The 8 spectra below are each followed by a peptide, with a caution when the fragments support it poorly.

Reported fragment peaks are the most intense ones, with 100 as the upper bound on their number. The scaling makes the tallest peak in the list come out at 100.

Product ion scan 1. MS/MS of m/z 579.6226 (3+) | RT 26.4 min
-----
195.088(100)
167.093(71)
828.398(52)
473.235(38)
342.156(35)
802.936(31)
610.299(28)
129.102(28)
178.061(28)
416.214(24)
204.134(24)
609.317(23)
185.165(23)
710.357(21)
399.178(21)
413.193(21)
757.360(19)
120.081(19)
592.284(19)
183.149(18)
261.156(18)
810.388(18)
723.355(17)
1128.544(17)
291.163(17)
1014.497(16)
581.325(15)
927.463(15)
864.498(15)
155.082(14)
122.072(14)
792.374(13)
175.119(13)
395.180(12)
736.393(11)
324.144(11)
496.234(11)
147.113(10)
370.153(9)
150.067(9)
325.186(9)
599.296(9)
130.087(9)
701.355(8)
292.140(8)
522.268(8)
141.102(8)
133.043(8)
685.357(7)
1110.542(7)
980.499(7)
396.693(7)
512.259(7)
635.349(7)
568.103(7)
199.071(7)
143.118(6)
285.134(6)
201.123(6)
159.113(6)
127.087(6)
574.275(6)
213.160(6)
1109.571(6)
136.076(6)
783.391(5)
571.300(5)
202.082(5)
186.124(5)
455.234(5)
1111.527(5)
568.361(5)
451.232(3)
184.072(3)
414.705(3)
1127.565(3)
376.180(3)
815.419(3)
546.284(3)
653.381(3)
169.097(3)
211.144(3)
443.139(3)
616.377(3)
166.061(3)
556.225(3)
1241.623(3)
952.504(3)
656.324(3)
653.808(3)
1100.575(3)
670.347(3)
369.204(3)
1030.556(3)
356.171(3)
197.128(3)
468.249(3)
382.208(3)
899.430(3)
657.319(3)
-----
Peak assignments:
* 147.113 = y1
* 204.134 = y2
* 376.180 = y3
* 473.235 = y4
* 610.299 = y5
* 757.360 = y6
* 828.398 = y7
* 414.705 = y7++
* 927.463 = y8
* 1014.497 = y9
* 1128.544 = y10
* 1241.623 = y11
* 195.088 = b2
* 342.156 = b3
* 399.178 = b4
* 496.234 = b5
* 609.317 = b6
* 723.355 = b7
* 810.388 = b8
* 455.234 = b9++
* 980.499 = b10
* 1127.565 = b11
* 129.102 = y1-H2O
* 130.087 = y1-NH3
* 186.124 = y2-H2O
* 592.284 = y5-H2O
* 1111.527 = y10-NH3
* 324.144 = b3-H2O
* 792.374 = b8-H2O
* 396.693 = b8-H2O++
* 1109.571 = b11-H2O
* 1110.542 = b11-NH3
* 167.093 = a2
* 952.504 = a10
* 127.087 = int. GP-CO
* 155.082 = int. GP
* 183.149 = int. PI-CO
* 184.072 = int. NS-H2O
* 202.082 = int. NS
* 211.144 = int. PI
* 285.134 = int. HF
* 325.186 = int. PIN
* 356.171 = int. AFH
* 382.208 = int. GPIN
* 120.081 = Imm-F
Hits:
1) GHFGPINSVAFHPD[Carbamidomethyl]GK (about even, 60%)
2) GHFGPINSVAFH[Carbamidomethyl]PDGK (less likely, 10%)
The site of the modification is ambiguous.

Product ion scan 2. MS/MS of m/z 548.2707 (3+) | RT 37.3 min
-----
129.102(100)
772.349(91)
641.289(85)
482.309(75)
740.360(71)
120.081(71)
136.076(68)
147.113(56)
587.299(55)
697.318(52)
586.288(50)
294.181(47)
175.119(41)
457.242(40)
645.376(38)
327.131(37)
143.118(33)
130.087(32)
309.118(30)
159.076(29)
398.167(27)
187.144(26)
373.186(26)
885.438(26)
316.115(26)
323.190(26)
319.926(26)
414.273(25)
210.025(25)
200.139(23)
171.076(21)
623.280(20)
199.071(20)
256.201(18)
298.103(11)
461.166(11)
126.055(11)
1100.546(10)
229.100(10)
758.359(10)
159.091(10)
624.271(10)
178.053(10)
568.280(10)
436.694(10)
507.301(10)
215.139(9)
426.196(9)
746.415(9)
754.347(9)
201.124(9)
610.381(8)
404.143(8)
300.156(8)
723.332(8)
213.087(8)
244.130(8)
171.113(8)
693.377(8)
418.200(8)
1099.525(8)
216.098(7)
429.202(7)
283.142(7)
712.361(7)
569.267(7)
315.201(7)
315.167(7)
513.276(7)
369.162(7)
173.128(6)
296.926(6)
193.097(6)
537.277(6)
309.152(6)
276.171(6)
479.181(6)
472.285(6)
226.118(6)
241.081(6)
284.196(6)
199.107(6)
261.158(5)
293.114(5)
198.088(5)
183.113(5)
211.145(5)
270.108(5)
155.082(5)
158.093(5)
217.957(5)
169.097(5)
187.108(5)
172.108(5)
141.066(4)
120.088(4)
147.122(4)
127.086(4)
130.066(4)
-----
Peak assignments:
* 147.113 = y1
* 294.181 = y2
* 457.242 = y3
* 586.288 = y4
* 772.349 = y5
* 885.438 = y6
* 1099.525 = y8
* 758.359 = b7
* 129.102 = y1-H2O
* 130.087 = y1-NH3
* 276.171 = y2-H2O
* 568.280 = y4-H2O
* 569.267 = y4-NH3
* 754.347 = y5-H2O
* 199.071 = b2-H2O
* 327.131 = b3-H2O
* 398.167 = b4-H2O
* 641.289 = b6-H2O
* 740.360 = b7-H2O
* 198.088 = int. SQ-H2O
* 200.139 = int. AK
* 216.098 = int. SQ
* 244.130 = int. KD
* 293.114 = int. EY
* 298.103 = int. E[Carbamidomethyl]E-H2O
* 300.156 = int. IE[Carbamidomethyl]
* 315.167 = int. AKD
* 316.115 = int. E[Carbamidomethyl]E
* 120.081 = Imm-F
* 136.076 = Imm-Y
Hits:
1) ESQAKDVIE[Carbamidomethyl]EYFK (more likely than not, 75%)

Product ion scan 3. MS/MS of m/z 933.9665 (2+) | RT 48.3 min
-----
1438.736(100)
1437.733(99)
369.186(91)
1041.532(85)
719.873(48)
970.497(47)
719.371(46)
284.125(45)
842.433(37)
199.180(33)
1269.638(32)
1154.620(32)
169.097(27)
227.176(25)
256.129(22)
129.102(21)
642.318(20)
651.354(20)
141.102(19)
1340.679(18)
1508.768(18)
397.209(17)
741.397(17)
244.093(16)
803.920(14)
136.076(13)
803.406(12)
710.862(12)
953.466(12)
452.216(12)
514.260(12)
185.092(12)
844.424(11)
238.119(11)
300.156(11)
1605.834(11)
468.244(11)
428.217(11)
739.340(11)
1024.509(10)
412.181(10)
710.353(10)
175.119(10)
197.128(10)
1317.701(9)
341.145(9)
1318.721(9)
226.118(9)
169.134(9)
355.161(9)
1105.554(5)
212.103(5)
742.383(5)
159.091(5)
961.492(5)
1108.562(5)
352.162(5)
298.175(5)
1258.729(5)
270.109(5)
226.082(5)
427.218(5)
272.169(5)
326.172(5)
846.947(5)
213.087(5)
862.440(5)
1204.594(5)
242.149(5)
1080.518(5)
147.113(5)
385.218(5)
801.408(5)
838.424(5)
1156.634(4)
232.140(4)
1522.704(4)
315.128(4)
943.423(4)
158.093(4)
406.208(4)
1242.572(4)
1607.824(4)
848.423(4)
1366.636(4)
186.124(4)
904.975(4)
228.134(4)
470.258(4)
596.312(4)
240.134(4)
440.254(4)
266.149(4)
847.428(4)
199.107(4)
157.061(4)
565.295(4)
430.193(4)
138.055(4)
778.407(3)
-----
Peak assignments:
* 175.119 = y1
* 385.218 = y3
* 514.260 = y4
* 642.318 = y5
* 741.397 = y6
* 842.433 = y7
* 970.497 = y8
* 1041.532 = y9
* 1154.620 = y10
* 1269.638 = y11
* 1340.679 = y12
* 1437.733 = y13
* 719.371 = y13++
* 1508.768 = y14
* 1605.834 = y15
* 803.406 = y15++
* 846.947 = y16++
* 430.193 = b5
* 158.093 = y1-NH3
* 953.466 = y8-NH3
* 1024.509 = y9-NH3
* 710.353 = y13-H2O++
* 710.862 = y13-NH3++
* 838.424 = y16-NH3++
* 157.061 = b2-H2O
* 244.093 = b3-H2O
* 341.145 = b4-H2O
* 412.181 = b5-H2O
* 141.102 = int. PA-CO
* 169.097 = int. PA
* 185.092 = int. SP
* 228.134 = int. VQ
* 238.119 = int. SPA-H2O
* 240.134 = int. APA
* 256.129 = int. SPA
* 266.149 = int. PAP
* 284.125 = int. PAD
* 300.156 = int. ADI
* 355.161 = int. APAD
* 397.209 = int. PADI
* 428.217 = int. DIAQ
* 452.216 = int. PAPAD
* 468.244 = int. PADIA
* 565.295 = int. PAPADI
* 719.873 = y13++ 13C
* 1438.736 = y13 13C
Hits:
1) SSSPAPADIAQTVQED[Dehydrated]LR (highly likely, 85%)
Precursor error: +3.5 ppm; Organism: Homo sapiens; Residues the ladder does not order: D16-L17

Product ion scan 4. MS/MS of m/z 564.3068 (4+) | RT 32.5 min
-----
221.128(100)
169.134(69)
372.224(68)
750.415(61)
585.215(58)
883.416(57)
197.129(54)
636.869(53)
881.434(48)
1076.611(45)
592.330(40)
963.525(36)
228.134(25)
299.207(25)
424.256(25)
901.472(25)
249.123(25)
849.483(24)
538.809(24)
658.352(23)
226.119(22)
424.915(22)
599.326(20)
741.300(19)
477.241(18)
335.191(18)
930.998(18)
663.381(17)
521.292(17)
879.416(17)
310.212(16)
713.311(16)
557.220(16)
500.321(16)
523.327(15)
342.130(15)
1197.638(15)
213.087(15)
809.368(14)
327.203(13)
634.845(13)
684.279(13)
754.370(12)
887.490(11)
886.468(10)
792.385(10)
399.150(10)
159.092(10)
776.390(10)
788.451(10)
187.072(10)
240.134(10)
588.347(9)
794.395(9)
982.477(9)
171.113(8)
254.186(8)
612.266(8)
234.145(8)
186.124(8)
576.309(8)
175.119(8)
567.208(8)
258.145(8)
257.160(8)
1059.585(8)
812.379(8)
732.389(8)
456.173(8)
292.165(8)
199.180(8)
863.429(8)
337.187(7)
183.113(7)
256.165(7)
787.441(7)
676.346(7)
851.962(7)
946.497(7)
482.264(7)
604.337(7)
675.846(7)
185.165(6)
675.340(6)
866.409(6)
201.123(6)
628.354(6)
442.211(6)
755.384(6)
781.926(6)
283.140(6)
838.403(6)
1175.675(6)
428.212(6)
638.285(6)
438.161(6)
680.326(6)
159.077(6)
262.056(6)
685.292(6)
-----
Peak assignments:
* 372.224 = y3
* 500.321 = y4
* 663.381 = y5
* 750.415 = y6
* 849.483 = y7
* 963.525 = y8
* 482.264 = y8++
* 1076.611 = y9
* 538.809 = y9++
* 1175.675 = y10
* 588.347 = y10++
* 636.869 = y11++
* 424.915 = y11+++
* 299.207 = b2
* 754.370 = b7
* 883.416 = b8
* 442.211 = b8++
* 982.477 = b9
* 257.160 = y2-H2O
* 258.145 = y2-NH3
* 946.497 = y8-NH3
* 1059.585 = y9-NH3
* 628.354 = y11-NH3++
* 680.326 = b6-NH3
* 310.212 = int. PVL
* 327.203 = int. VLN
* 342.130 = int. PDE
* 399.150 = int. PDEG
* 424.256 = int. PVLN
* 456.173 = int. PDEGG
* 523.327 = int. PVLNV
* 585.215 = int. PDEGGE
Hits:
1) LK[Carbamidomethyl]PDEGGEVPVLNVSYKPQK (about even, 55%)
2) [Carbamidomethyl]-LKPDEGGEVPVLNVSYKPQK (less likely, 25%)
The site of the modification is ambiguous.

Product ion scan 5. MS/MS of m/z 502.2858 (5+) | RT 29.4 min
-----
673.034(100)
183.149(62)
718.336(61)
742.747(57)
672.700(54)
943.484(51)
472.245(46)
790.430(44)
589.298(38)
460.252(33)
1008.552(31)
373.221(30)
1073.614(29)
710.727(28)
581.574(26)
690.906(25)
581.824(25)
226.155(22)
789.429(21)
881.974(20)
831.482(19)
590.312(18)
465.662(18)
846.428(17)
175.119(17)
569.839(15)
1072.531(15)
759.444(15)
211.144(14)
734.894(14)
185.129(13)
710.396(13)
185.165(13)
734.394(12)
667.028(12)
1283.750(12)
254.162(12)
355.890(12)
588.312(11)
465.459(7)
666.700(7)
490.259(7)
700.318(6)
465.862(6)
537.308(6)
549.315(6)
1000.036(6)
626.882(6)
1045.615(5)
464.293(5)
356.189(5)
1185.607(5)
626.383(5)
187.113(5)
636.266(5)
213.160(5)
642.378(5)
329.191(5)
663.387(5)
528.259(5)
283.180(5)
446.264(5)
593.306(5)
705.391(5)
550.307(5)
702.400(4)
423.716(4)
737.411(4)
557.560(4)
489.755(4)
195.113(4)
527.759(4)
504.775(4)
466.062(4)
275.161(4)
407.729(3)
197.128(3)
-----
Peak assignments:
* 175.119 = y1
* 373.221 = y3
* 187.113 = y3++
* 460.252 = y4
* 589.298 = y5
* 718.336 = y6
* 846.428 = y7
* 423.716 = y7++
* 943.484 = y8
* 472.245 = y8++
* 1072.531 = y9
* 1185.607 = y10
* 593.306 = y10++
* 734.394 = y12++
* 881.974 = y15++
* 588.312 = y15+++
* 1008.552 = y17++
* 672.700 = y17+++
* 710.396 = y18+++
* 742.747 = y19+++
* 465.459 = y20^5
* 185.129 = b2
* 831.482 = b15++
* 356.189 = y3-NH3
* 700.318 = y6-H2O
* 527.759 = y9-H2O++
* 528.259 = y9-NH3++
* 1000.036 = y17-NH3++
* 183.149 = int. LP-CO
* 195.113 = int. PP
* 211.144 = int. LP
* 226.155 = int. PK
* 254.162 = int. PR
* 549.315 = int. PRPPT
* 465.662 = y20^5 13C
* 465.862 = y20^5 13C2
* 466.062 = y20^5 13C3
* 673.034 = y17+++ 13C
* 710.727 = y18+++ 13C
* 734.894 = y12++ 13C
Hits:
1) ALPPLPRPPTPK[Carbamidomethyl]LEPKEESPTR (more likely than not, 70%)

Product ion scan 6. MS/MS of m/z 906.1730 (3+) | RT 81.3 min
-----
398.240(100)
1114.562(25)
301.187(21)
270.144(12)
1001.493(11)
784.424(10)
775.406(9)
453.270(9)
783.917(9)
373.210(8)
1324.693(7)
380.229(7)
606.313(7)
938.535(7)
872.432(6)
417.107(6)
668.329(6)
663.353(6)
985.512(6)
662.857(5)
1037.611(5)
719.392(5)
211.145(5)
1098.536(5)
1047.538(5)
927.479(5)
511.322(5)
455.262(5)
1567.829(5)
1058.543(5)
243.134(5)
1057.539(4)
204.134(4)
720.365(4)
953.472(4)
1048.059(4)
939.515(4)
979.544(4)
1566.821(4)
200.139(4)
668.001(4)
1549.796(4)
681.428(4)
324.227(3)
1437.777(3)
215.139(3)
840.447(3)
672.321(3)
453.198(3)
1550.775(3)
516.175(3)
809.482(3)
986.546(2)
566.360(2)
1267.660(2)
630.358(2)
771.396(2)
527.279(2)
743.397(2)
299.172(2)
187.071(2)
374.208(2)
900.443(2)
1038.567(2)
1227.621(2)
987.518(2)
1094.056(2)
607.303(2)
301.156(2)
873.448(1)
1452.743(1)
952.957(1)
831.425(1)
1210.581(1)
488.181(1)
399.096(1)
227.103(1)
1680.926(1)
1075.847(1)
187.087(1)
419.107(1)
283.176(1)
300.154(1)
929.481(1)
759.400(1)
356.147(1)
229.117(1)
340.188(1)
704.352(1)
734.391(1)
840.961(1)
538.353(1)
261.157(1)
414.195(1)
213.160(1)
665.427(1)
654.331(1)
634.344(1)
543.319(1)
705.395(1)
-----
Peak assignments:
* 204.134 = y2
* 301.187 = y3
* 398.240 = y4
* 511.322 = y5
* 681.428 = y7
* 809.482 = y8
* 938.535 = y9
* 1037.611 = y10
* 215.139 = b2
* 743.397 = b6
* 872.432 = b7
* 985.512 = b8
* 1114.562 = b9
* 606.313 = b10++
* 1324.693 = b11
* 662.857 = b11++
* 1437.777 = b12
* 719.392 = b12++
* 1566.821 = b13
* 783.917 = b13++
* 840.447 = b14++
* 283.176 = y3-H2O
* 380.229 = y4-H2O
* 654.331 = b11-NH3++
* 1549.796 = b13-NH3
* 775.406 = b13-NH3++
* 211.145 = int. PL
* 213.160 = int. LV
* 227.103 = int. EP
* 229.117 = int. EV
* 243.134 = int. EL
* 299.172 = int. QGI
* 324.227 = int. PLL
* 340.188 = int. LEP
* 414.195 = int. VEQG
* 453.270 = int. LEPL
* 665.427 = int. PLLELV
* 663.353 = b11++ 13C
* 784.424 = b13++ 13C
* 1567.829 = b13 13C
Hits:
1) LTEVK[Carbamidomethyl]DELEPLLELVEQGIIPPGK (less likely, 35%)
2) LTEVKD[Carbamidomethyl]ELEPLLELVEQGIIPPGK (less likely, 15%)
3) LTE[Carbamidomethyl]VKDELEPLLELVEQGIIPPGK (less likely, 10%)
The site of the modification is ambiguous.

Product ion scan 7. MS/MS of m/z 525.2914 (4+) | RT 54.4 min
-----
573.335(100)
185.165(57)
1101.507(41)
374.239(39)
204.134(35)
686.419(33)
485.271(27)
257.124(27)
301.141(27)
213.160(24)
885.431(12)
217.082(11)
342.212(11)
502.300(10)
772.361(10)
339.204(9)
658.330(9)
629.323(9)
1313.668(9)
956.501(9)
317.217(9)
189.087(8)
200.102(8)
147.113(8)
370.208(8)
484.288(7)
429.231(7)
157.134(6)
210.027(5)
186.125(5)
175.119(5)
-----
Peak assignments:
* 147.113 = y1
* 204.134 = y2
* 317.217 = y3
* 374.239 = y4
* 502.300 = y5
* 573.335 = y6
* 686.419 = y7
* 213.160 = b2
* 429.231 = b4
* 956.501 = b9
* 1313.668 = b12
* 186.125 = y2-H2O
* 485.271 = y5-NH3
* 185.165 = a2
* 189.087 = int. SE-CO
* 200.102 = int. AQ
* 217.082 = int. SE
* 257.124 = int. AQG
* 370.208 = int. IAQG
Hits:
1) VISELN[Deamidated]GKNIEDVIAQGIGK (more likely than not, 70%)
2) VISELNGKN[Deamidated]IEDVIAQGIGK (less likely, 20%)
The site of the modification is ambiguous.
Organism: Homo sapiens

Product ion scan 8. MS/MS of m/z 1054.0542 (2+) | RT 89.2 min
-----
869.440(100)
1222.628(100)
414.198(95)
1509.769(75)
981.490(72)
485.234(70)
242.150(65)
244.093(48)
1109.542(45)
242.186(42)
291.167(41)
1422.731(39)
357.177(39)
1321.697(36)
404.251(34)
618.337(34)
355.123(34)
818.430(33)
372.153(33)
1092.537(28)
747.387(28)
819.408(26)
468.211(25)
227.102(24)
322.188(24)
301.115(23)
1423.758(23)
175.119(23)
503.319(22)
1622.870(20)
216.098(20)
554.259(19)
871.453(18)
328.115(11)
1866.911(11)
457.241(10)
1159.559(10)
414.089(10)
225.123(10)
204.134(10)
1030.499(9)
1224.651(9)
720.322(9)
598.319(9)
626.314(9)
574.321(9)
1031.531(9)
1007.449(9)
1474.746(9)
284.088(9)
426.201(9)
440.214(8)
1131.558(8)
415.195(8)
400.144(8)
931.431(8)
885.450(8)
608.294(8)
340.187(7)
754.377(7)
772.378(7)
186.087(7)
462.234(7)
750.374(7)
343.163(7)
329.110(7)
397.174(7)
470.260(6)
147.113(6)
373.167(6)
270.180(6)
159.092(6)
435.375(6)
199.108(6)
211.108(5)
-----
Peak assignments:
* 147.113 = y1
* 204.134 = y2
* 291.167 = y3
* 404.251 = y4
* 503.319 = y5
* 618.337 = y6
* 747.387 = y7
* 818.430 = y8
* 981.490 = y9
* 1109.542 = y10
* 1222.628 = y11
* 1321.697 = y12
* 1422.731 = y13
* 1509.769 = y14
* 1622.870 = y15
* 242.150 = b2
* 414.198 = b3
* 485.234 = b4
* 598.319 = b5
* 225.123 = b2-NH3
* 397.174 = b3-NH3
* 468.211 = b4-NH3
* 457.241 = a4
* 216.098 = int. D[Carbamidomethyl]A-CO
* 244.093 = int. D[Carbamidomethyl]A
* 301.115 = int. QD[Carbamidomethyl]
* 357.177 = int. D[Carbamidomethyl]AL
* 372.153 = int. QD[Carbamidomethyl]A
Hits:
1) IQD[Carbamidomethyl]ALSTVLQYAEDVLSGK (more likely than not, 75%)

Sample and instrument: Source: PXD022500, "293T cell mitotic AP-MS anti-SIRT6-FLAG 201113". The sample material stems from Homo sapiens. Sample conditions: strain: HEK293T; material: cells; treatment: paclitaxel (mitotic arrest); time: mitosis; medium: DMEM with 10% fetal bovine serum; extract: anti-FLAG immunoprecipitation, in-gel digest. The digest was prepared with trypsin. For these measurements the instrument was Q Exactive HF and fragmentation was done by HCD.